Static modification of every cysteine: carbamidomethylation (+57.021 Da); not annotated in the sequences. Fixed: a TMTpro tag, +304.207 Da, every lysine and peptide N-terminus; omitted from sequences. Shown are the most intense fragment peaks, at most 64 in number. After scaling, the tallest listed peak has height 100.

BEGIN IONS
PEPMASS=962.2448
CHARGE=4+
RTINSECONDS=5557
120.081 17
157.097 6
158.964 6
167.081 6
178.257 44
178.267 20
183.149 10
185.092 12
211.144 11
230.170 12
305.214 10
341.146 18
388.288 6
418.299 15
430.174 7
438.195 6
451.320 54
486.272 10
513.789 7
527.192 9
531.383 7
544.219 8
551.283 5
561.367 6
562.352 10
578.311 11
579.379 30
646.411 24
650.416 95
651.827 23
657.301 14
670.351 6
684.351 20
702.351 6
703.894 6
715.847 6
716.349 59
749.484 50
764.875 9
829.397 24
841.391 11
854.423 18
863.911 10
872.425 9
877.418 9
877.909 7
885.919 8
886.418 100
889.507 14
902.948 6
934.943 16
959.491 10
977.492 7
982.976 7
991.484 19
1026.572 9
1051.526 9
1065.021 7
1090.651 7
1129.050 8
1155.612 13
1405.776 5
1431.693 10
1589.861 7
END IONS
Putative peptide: ILDGWHEM[Oxidation]EPENPLFQPSPSMNNLVAQK - 0.99
Modified residues: oxidation on M8; Formula: C159[13C]14H267N39[15N]4O51S2; Calculated monoisotopic mass: 3844.9414 Da; Mass error: +2.3 ppm; Matched intensity: 78%; Bond coverage: 21 of 27; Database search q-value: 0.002; Protein: Hydroxyacyl-coenzyme A dehydrogenase, mitochondrial (Hadh, Q61425); Residues: 273-300; Species: Mus musculus; Precursor neutral mass: 3844.950 Da; Cleavage: one end was not made by the enzyme; Residues whose order the peaks leave open: G4-W5, P17-S18, P19-M21, N22-L24
Annotation: 451.320 = y1, 579.379 = y2, 650.416 = y3, 749.484 = y4, 1090.651 = y7, 1405.776 = y10, 1589.861 = y12, 418.299 = b1, 531.383 = b2, 646.411 = b3, 889.507 = b5, 1026.572 = b6, 513.789 = b6(2+), 1155.612 = b7, 578.311 = b7(2+), 651.827 = b8(2+), 1431.693 = b9, 716.349 = b9(2+), 764.875 = b10(2+), 829.397 = b11(2+), 886.418 = b12(2+), 934.943 = b13(2+), 991.484 = b14(2+), 1065.021 = b15(2+), 1129.050 = b16(2+), 561.367 = y2-18, 562.352 = y2-17, 877.418 = b12-18(2+), 877.909 = b12-17(2+), 982.976 = b14-17(2+), 157.097 = PS-28 internal, 167.081 = PS-18 internal, 183.149 = PL-28 internal, 185.092 = PS internal, 211.144 = PL internal, 341.146 = PEN internal, 430.174 = PSMN internal, 438.195 = PENP internal, 486.272 = PLFQ internal, 544.219 = PSMNN internal, 551.283 = PENPL internal, 657.301 = PSMNNL internal, 120.081 = imm. F, 305.214 = tag ion

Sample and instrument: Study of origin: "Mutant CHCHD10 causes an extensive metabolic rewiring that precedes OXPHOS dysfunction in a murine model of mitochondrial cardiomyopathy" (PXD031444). In terms of species, the sample is from Mus musculus. Conditions of this sample: material: heart. The proteins had been digested by trypsin. Note that the data were acquired on Orbitrap Fusion Lumos with HCD fragmentation.